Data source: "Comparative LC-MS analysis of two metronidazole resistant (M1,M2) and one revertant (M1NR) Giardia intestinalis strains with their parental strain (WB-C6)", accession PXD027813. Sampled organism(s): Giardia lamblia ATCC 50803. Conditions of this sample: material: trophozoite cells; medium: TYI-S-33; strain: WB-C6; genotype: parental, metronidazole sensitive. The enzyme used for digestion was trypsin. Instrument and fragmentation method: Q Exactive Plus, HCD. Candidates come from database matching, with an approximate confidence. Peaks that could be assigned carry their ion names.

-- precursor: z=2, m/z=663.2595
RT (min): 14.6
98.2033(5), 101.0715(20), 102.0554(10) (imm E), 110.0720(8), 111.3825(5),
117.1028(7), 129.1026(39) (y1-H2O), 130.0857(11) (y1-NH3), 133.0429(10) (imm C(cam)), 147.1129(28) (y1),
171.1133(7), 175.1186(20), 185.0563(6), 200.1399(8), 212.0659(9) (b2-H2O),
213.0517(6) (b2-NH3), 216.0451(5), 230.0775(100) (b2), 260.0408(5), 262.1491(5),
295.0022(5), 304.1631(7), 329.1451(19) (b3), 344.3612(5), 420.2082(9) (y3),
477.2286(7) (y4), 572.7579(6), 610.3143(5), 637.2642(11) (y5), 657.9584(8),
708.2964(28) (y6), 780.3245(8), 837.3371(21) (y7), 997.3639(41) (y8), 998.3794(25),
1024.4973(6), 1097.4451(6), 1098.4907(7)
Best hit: DNVC[Carbamidomethyl]EAC[Carbamidomethyl]GSE[Carbamidomethyl]K (75%)
Precursor neutral mass: 1324.504 Da